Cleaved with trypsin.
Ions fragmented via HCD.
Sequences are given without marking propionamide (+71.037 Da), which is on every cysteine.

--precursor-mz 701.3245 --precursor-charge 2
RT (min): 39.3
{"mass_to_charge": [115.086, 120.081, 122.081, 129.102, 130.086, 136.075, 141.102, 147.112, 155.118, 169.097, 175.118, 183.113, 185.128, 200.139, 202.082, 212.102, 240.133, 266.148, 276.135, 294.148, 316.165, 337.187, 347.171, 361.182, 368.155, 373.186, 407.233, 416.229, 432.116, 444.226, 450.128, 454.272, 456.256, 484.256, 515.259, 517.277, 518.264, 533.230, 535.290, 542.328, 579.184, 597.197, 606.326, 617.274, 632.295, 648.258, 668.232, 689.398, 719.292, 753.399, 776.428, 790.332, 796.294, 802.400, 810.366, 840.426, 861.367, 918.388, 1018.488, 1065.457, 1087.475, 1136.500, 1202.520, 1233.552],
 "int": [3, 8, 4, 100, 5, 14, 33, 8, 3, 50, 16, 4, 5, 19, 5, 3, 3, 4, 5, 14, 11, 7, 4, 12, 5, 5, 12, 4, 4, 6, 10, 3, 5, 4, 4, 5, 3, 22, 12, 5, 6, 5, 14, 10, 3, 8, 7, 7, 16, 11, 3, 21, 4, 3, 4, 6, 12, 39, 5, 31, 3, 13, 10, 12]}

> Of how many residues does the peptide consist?
The peptide has 15 residues.

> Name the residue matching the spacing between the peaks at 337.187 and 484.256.
The match is phenylalanine (F): gap 147.069, residue mass 147.068.

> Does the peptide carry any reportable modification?
No.

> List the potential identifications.
* PAPAFGAAADGDADR - 99%

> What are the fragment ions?
120.081 F immonium, 141.102 a2+, 169.097 b2+, 175.118 y1+, 240.133 int(APA), 266.148 b3+, 276.135 int(AFG), 316.165 int(PAF), 337.187 b4+, 347.171 int(AFGA), 361.182 y3+, 373.186 int(PAFG), 444.226 int(PAFGA), 456.256 a5+, 484.256 b5+, 515.259 int(PAFGAA), 533.230 y5+, 617.274 y13++, 648.258 y6+, 719.292 y7+, 790.332 y8+, 861.367 y9+, 918.388 y10+, 1065.457 y11+, 1136.500 y12+, 1233.552 y13+

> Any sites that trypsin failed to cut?
Missed cleavages: none.

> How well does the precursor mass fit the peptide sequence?
We calculate m/z 701.3233, so the error is +1.7 ppm.

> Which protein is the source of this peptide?
phosphoglucomutase (alpha-D-glucose-1,6-bisphosphate-dependent) (PANT1444_LOCUS11962, A0A7S0EQS2, Phaeocystis antarctica), residues 299 to 313 (shared; other genes: 1).

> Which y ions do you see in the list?
y1, y3, y5, y6, y7, y8, y9, y10, y11, y12 and y13.